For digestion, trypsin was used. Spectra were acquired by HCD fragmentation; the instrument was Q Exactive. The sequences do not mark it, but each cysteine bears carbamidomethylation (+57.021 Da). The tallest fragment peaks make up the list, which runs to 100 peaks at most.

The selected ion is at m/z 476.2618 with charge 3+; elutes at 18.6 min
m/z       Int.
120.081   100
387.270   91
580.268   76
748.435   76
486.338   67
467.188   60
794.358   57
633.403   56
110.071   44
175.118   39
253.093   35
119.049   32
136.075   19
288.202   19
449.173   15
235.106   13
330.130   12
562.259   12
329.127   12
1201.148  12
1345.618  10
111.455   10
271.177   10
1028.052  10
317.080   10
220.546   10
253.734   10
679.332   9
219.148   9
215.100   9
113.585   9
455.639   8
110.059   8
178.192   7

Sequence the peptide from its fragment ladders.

With a charge of 3+, the precursor at m/z 476.2618 amounts to 1425.764 Da as a neutral molecule.

y series | from C-terminus | start H2O + H+ (19.018):
y1 175.118: +156.100 = R
y2 288.202: +113.084 = L/I
y3 387.270: +99.068 = V
y4 486.338: +99.068 = V
y5 633.403: +147.065 = F
y6 748.435: +115.032 = D
Delta (MH+ - last y): 678.34 = an unassigned stretch

Stepping through the b ions from the N-terminus, beginning from a proton (1.007):
b2 253.093: +252.086 = possibly D + H
b4 467.188: +214.095 = possibly D + V
b5 580.268: +113.080 = L/I
b6 679.332: +99.064 = V
b7 794.358: +115.026 = D

Putting the steps together: (252.086 Da)(214.095 Da)LVDFVVLR. This is not a full sequence. Mass does not tell L from I, so L stands for either.

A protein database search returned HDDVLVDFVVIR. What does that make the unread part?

HD weighs 252.086, for the gap of 252.086.
DV weighs 214.095, for the gap of 214.095.
The whole peptide comes to 1425.762 Da, against 1425.764 measured.

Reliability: 0.99
Peak assignments: 175.12 -> y1, 288.20 -> y2, 387.27 -> y3, 486.34 -> y4, 633.40 -> y5, 748.44 -> y6, 253.09 -> b2, 467.19 -> b4, 580.27 -> b5, 679.33 -> b6, 794.36 -> b7, 271.18 -> y2-17, 449.17 -> b4-18, 562.26 -> b5-18, 215.10 -> int DV, 330.13 -> int DDV, 110.07 -> immonium H, 120.08 -> immonium F